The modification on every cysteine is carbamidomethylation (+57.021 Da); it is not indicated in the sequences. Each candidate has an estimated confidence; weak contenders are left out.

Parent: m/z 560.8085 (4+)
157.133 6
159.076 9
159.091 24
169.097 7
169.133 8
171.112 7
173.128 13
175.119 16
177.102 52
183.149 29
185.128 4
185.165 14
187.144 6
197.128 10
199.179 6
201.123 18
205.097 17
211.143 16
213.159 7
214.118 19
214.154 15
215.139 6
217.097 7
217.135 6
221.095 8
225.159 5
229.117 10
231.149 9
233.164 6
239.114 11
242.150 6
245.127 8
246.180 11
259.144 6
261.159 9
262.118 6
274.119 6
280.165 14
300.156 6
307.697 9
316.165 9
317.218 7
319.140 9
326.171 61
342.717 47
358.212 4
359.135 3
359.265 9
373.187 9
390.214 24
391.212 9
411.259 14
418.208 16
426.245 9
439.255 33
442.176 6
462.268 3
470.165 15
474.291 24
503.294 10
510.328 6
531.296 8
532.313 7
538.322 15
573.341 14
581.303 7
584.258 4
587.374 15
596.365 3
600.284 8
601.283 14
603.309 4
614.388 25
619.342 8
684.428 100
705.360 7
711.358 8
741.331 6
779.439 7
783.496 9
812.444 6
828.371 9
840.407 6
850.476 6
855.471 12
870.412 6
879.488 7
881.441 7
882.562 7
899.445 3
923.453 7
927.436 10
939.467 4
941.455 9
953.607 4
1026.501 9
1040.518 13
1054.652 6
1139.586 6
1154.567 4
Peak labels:
- 246.180: y2 +VK
- 359.265: y3 +L
- 474.291: y4 +D
- 587.374: y5 +L
- 684.428: y6 +P
- 342.717: y6^2
- 783.496: y7 +V
- 882.562: y8 +V
- 953.607: y9 +A
- 1054.652: y10 +T
- 855.471: y16^2
- 205.097: b2 +GF
- 262.118: b3 +G
- 319.140: b4 +G
- 418.208: b5 +V
- 531.296: b6 +L
- 177.102: a2
- 390.214: a5
- 503.294: a6
- 214.118: internal GGV
- 326.171: internal PLD
- 439.255: internal PLDL
- 538.322: internal PLDLV
Sequences that fit:
* GFGGVLSCGLTHTAVVPLDLVK (0.99)
Matched intensity: 43%
Bonds covered: 14 of 21
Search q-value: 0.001
Protein's organism: Mus musculus
Cleavage: one end was not made by the enzyme

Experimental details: This sample is of Mus musculus origin. Experimental condition: genotype: wild type. Digested with trypsin. The spectra come from Q Exactive Plus, and fragmentation was by HCD.